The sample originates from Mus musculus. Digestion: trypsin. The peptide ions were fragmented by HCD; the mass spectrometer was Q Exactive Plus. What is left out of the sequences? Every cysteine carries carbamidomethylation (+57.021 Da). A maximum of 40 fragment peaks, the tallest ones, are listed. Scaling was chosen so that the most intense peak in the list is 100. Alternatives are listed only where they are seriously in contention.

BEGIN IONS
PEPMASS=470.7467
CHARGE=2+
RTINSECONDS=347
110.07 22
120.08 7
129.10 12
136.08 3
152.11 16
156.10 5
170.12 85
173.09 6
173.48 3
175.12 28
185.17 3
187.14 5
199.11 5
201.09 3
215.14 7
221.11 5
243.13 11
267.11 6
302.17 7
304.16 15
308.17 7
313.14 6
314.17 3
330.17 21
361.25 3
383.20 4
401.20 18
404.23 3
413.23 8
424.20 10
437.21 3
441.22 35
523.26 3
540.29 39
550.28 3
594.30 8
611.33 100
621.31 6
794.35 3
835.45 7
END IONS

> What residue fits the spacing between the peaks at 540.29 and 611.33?
A residue mass of 71.04, that of alanine (A), matches the observed gap of 71.04.

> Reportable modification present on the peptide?
Yes, specifically hydroxyisobutyrylation on K2.

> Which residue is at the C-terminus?
The residue is arginine (R).

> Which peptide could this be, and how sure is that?
1. DK[hydroxyisobutyryl]AVHER 90%

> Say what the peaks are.
immonium H = 110.07, y_1 = 175.12, HE internal = 267.11, a_2 = 302.17, y_2 = 304.16, AVH internal = 308.17, b_2-NH3 = 313.14, b_2 = 330.17, b_3-H2O = 383.20, b_3 = 401.20, y_6-H2O++ = 404.23, y_6++ = 413.23, y_3-NH3 = 424.20, AVHE internal = 437.21, y_3 = 441.22, y_4-NH3 = 523.26, y_4 = 540.29, y_5-NH3 = 594.30, y_5 = 611.33

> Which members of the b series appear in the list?
b2 and b3.

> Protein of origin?
Sodium- and chloride-dependent GABA transporter 3 (Slc6a11, P31650), residues 39 to 45.

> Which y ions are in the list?
y1, y2, y3, y4, y5 and y6.